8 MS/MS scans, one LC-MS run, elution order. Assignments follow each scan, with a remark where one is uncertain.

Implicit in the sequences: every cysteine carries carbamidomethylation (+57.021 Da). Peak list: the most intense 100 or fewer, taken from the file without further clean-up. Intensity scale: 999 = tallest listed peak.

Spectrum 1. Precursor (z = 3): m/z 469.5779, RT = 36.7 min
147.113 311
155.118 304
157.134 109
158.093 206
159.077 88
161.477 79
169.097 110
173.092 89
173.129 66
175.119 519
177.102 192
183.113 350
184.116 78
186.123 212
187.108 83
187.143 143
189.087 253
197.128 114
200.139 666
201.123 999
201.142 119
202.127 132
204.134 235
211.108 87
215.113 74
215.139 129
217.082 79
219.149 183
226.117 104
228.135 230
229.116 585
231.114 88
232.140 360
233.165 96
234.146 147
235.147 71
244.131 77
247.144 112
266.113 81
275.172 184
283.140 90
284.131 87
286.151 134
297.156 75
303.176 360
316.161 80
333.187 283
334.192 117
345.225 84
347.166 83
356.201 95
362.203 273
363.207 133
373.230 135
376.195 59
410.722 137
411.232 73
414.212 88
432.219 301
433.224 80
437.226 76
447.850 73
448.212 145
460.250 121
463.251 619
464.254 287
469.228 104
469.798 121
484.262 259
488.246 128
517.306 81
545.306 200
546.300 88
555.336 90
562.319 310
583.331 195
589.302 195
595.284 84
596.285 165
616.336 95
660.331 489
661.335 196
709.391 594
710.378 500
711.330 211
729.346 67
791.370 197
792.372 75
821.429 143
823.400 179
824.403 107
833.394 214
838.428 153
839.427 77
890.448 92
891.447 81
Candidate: RAQQVYAELDGR at M+1 (prob. 99%)
Calculated monoisotopic mass: 1404.7110 Da | Cleavages seen: 8 of 11 | Taxon: Cupriavidus metallidurans
Peaks accounted for:
  158.093 y(1)-NH3
  175.119 y(1)
  215.113 y(2)-NH3
  232.140 y(2)
  347.166 y(3)
  356.201 b(3)
  460.250 y(4)
  484.262 b(4)
  555.336 a(5)
  583.331 b(5)
  660.331 y(6)
  661.335 y(6) isotope
  823.400 y(7)
  824.403 y(7) isotope

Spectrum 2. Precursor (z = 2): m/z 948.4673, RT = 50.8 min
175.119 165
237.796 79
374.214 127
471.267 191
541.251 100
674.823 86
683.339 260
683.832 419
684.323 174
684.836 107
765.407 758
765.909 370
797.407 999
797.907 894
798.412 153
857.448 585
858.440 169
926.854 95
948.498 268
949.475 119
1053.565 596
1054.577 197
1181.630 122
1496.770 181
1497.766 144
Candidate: STNPPAM(+15.99)QPVPLSADQAR (prob. 90%)
Calculated monoisotopic mass: 1894.9207 Da | Cleavages seen: 7 of 17 | Taxon: Cupriavidus metallidurans
Peaks accounted for:
  175.119 y(1)
  374.214 y(3)
  765.407 y(15)-CH4SO 2+
  765.909 y(15)-CH4SO 2+ isotope
  797.407 y(15) 2+
  797.907 y(15) 2+ isotope
  798.412 y(15) 2+ 2nd isotope
  857.448 y(8)
  1053.565 y(10)
  1054.577 y(10) isotope
  1181.630 y(11)
  1496.770 y(14)
  1497.766 y(14) isotope

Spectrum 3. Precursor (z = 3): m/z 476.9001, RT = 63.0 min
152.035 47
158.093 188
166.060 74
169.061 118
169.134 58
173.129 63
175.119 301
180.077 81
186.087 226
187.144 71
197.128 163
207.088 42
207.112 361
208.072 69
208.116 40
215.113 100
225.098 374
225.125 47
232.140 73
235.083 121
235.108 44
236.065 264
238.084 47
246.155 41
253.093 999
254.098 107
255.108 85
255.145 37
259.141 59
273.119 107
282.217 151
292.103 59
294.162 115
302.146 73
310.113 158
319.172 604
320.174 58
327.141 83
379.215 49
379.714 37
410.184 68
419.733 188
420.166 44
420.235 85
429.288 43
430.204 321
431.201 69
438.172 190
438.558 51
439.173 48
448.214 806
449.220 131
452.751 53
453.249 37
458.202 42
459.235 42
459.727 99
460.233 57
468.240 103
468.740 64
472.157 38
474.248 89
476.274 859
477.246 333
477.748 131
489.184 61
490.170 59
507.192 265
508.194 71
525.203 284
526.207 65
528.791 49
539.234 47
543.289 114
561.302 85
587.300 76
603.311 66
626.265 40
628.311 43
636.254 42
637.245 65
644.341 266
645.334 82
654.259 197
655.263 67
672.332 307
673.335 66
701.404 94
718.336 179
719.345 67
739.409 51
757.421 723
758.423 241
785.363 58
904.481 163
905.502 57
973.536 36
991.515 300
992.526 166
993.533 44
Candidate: DHGQSFLT(-18.01)LESGR (prob. 90%)
Calculated monoisotopic mass: 1427.6793 Da | Cleavages seen: 12 of 12 | Taxon: Cupriavidus metallidurans
Peaks accounted for:
  158.093 y(1)-NH3
  169.134 int. LT(-18.01)-CO
  175.119 y(1)
  186.087 int. GQ
  197.128 int. LT(-18.01)
  207.112 int. SF-CO
  208.116 int. SF-CO isotope
  215.113 y(2)-NH3
  225.098 a(2)
  232.140 y(2)
  235.083 b(2)-H2O
  235.108 int. SF
  253.093 b(2)
  254.098 b(2) isotope
  255.108 int. GQS-H2O
  273.119 int. GQS
  292.103 b(3)-H2O
  302.146 y(3)-NH3
  310.113 b(3)
  319.172 y(3)
  320.174 y(3) isotope
  379.215 y(7) 2+
  379.714 y(7) 2+ isotope
  420.166 b(4)-H2O
  430.204 y(4)-H2O
  438.172 b(4)
  438.558 y(12) 3+
  439.173 b(4) isotope
  448.214 y(4)
  449.220 y(4) isotope
  452.751 y(8) 2+
  453.249 y(8) 2+ isotope
  507.192 b(5)-H2O
  508.194 b(5)-H2O isotope
  525.203 b(5)
  526.207 b(5) isotope
  543.289 y(5)-H2O
  561.302 y(5)
  644.341 y(6)
  654.259 b(6)-H2O
  655.263 b(6)-H2O isotope
  739.409 y(7)-H2O
  757.421 y(7)
  758.423 y(7) isotope
  785.363 b(7)
  904.481 y(8)
  991.515 y(9)
  992.526 y(9) isotope
  993.533 y(9) 2nd isotope

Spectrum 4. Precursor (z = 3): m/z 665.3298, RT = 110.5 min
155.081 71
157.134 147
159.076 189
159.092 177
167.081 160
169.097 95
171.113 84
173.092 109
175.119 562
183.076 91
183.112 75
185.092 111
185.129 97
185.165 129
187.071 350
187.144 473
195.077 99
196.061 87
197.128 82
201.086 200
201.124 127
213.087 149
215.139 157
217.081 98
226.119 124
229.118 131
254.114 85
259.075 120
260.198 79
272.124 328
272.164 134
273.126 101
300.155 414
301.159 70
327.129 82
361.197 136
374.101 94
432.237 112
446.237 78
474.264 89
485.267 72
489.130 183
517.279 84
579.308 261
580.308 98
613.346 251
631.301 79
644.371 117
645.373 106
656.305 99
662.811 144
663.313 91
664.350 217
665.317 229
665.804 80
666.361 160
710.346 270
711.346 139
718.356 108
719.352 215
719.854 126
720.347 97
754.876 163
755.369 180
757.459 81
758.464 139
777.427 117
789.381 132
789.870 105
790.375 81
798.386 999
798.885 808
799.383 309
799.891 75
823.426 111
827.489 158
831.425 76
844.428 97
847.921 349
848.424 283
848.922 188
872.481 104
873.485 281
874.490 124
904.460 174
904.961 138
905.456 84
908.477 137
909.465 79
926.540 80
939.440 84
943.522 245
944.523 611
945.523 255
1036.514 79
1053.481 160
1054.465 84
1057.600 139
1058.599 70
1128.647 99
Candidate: GELVSAIAAEAELSNAAAER and a sodium ion in place of a proton (+21.982 Da), position not fixed by the fragments (prob. 90%)
Taxon: Cupriavidus metallidurans
Peaks accounted for:
  159.076 a(2)
  175.119 y(1)
  187.071 b(2)
  254.114 int. AAE-H2O
  272.124 int. AAE
  272.164 a(3)
  273.126 int. AAE isotope
  300.155 b(3)
  301.159 b(3) isotope
  446.237 y(4)
  517.279 y(5)
  662.811 y(13) 2+
  663.313 y(13) 2+ isotope
  710.346 y(14)-H2O 2+
  718.356 y(7)
  719.352 y(14) 2+
  719.854 y(14) 2+ isotope
  754.876 y(15) 2+
  789.381 y(16)-H2O 2+
  789.870 y(16)-NH3 2+
  790.375 y(16)-NH3 2+ isotope
  798.386 y(16) 2+
  798.885 y(16) 2+ isotope
  799.383 y(16) 2+ 2nd isotope
  799.891 y(16) 2+ 3rd isotope
  831.425 y(8)
  847.921 y(17) 2+
  848.424 y(17) 2+ isotope
  848.922 y(17) 2+ 2nd isotope
  904.460 y(18) 2+
  904.961 y(18) 2+ isotope
  905.456 y(18) 2+ 2nd isotope
  1053.481 y(10)

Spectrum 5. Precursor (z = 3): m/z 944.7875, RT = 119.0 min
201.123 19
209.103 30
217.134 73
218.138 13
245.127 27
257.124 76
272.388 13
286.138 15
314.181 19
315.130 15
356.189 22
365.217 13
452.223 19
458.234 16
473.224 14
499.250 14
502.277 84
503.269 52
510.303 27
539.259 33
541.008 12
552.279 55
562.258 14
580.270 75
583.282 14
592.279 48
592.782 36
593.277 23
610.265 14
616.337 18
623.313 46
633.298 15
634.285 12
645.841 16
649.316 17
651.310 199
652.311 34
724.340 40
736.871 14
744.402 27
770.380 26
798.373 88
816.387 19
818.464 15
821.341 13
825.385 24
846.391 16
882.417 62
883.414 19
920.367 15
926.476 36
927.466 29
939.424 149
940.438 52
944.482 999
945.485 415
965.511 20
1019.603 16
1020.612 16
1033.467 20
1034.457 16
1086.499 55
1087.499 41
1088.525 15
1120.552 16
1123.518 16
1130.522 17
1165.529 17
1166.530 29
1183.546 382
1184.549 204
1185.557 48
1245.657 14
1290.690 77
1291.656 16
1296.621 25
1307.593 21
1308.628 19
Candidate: AGQVFINN(+0.98)YGAGGGVELPFGGTGQSGYGR at M+1 (prob. 45%); AGQVFIN(+0.98)NYGAGGGVELPFGGTGQSGYGR at M+1 (prob. 40%); something unlisted (prob. 15%)
Taxon: Cupriavidus metallidurans
Peaks accounted for (top candidate):
  217.134 int. PF-CO
  218.138 int. PF-CO isotope
  245.127 int. PF
  257.124 b(3)
  286.138 int. GVE
  356.189 b(4)
  452.223 y(4)
  503.269 b(5)
  539.259 y(5)
  583.282 y(12)-H2O 2+
  592.279 y(12) 2+
  592.782 y(12) 2+ isotope
  616.337 b(6)
  649.316 y(6)-H2O
  724.340 y(7)
  825.385 y(8)
  882.417 y(9)
  883.414 y(9) isotope
  939.424 y(10)
  1086.499 y(11)
  1087.499 y(11) isotope
  1165.529 y(12)-H2O
  1166.530 y(12)-NH3
  1183.546 y(12)
  1184.549 y(12) isotope
  1185.557 y(12) 2nd isotope
  1296.621 y(13)
  1307.593 b(14)

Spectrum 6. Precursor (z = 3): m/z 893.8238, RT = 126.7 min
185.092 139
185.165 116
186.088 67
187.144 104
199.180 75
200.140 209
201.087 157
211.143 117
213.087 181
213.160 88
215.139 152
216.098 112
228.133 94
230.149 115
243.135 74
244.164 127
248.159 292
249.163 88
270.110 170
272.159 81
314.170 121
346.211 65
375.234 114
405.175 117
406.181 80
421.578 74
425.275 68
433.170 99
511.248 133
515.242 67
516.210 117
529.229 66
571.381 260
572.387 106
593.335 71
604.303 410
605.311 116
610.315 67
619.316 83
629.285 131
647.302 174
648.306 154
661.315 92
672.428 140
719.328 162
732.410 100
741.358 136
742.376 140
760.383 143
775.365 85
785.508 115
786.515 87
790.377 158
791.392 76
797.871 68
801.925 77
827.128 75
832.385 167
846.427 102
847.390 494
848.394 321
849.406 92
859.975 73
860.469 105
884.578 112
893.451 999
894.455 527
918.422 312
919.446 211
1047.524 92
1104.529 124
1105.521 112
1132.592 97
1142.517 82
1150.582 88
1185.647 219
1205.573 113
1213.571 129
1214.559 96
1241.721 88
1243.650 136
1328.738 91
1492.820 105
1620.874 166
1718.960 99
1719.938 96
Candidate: AKPDGYTLLVQYSGYHVITPLLTK at M+2 (prob. 65%); AKPDGYTLLVQ(+0.98)YSGYHVITPLLTK at M+1 (prob. 25%)
Taxon: Cupriavidus metallidurans
Peaks accounted for (top candidate):
  200.140 b(2)
  230.149 y(2)-H2O
  248.159 y(2)
  249.163 y(2) isotope
  571.381 y(5)
  572.387 y(5) isotope
  672.428 y(6)
  785.508 y(7)
  786.515 y(7) isotope
  801.925 y(14)-NH3 2+
  846.427 b(8)
  859.975 y(15) 2+
  860.469 y(15) 2+ isotope
  884.578 y(8)
  1150.582 b(21)-NH3 2+
  1241.721 y(11)
  1328.738 y(12)
  1718.960 y(15)

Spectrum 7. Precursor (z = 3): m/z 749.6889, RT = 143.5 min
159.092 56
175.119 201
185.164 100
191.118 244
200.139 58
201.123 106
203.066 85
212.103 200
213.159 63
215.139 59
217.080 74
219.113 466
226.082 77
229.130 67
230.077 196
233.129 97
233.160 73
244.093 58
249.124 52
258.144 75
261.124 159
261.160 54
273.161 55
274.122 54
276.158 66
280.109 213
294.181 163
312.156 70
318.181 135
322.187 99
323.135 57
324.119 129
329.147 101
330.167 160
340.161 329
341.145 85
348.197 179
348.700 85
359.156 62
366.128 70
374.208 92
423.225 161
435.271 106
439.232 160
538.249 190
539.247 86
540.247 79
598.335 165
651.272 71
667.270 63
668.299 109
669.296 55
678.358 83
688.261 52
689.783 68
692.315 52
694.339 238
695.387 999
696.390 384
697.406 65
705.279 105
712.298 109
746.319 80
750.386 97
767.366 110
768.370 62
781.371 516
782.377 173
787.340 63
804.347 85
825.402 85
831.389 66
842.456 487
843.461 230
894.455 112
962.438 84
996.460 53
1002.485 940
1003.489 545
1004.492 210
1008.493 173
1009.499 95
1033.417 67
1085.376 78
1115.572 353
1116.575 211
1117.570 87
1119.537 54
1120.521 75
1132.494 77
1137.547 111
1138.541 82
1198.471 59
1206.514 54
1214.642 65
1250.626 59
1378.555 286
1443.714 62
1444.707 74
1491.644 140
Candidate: SDYPNQVN(+0.98)NVLCFPYIFR (prob. 55%); SDYPNQVNN(+0.98)VLCFPYIFR (prob. 45%)
Taxon: Cupriavidus metallidurans
Peaks accounted for (top candidate):
  175.119 y(1)
  203.066 b(2)
  322.187 y(2)
  329.147 int. VN(+0.98)N
  340.161 int. PNQ
  348.197 y(5) 2+
  348.700 y(5) 2+ isotope
  366.128 b(3)
  374.208 int. PYI
  435.271 y(3)
  439.232 int. PNQV
  598.335 y(4)
  668.299 int. PNQVN(+0.98)N
  678.358 y(5)-NH3
  688.261 b(6)-NH3
  695.387 y(5)
  696.390 y(5) isotope
  705.279 b(6)
  804.347 b(7)
  842.456 y(6)
  843.461 y(6) isotope
  1002.485 y(7)
  1003.489 y(7) isotope
  1004.492 y(7) 2nd isotope
  1033.417 b(9)
  1115.572 y(8)
  1116.575 y(8) isotope
  1117.570 y(8) 2nd isotope
  1132.494 b(10)
  1214.642 y(9)
  1443.714 y(11)
  1444.707 y(11) isotope

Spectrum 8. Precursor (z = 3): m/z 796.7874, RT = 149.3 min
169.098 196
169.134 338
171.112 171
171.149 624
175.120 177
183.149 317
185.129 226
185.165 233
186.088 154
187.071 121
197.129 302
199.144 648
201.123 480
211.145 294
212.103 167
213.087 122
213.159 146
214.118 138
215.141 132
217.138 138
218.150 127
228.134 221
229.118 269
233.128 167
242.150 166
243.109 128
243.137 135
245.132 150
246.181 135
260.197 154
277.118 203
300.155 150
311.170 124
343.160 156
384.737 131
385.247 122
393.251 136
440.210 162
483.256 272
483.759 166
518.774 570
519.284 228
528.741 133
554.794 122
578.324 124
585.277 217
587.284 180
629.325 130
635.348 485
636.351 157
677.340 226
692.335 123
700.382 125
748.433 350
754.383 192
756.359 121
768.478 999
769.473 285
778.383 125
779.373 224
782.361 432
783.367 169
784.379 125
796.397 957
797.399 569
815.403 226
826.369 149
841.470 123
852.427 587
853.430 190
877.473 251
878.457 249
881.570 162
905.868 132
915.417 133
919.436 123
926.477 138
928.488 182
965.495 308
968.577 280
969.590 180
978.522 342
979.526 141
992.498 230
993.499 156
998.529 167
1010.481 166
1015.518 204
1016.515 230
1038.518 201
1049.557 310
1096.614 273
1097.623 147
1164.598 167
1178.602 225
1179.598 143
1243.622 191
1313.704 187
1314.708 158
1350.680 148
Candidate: HLTVSDAQIAAAIQSIPAIAQLR at M+1 (prob. 35%); something unlisted (prob. 65%)
Peaks accounted for:
  175.120 y(1)
  384.737 y(7) 2+
  483.256 b(9) 2+
  483.759 b(9) 2+ isotope
  518.774 b(10) 2+
  768.478 y(7)
  852.427 b(8)
  853.430 b(8) isotope
  881.570 y(8)
  965.495 b(9)
  968.577 y(9)
  1178.602 b(12)
  1179.598 b(12) isotope

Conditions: Organism(s): Cupriavidus metallidurans CH34. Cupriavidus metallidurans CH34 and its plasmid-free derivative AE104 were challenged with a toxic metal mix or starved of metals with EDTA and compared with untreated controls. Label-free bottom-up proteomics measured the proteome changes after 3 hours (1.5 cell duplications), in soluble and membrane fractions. Recorded for this sample: medium: Tris-buffered mineral salt medium with sodium gluconate. The protein sample was treated with trypsin for digestion. Spectra were recorded on Orbitrap Exploris 480 using HCD fragmentation.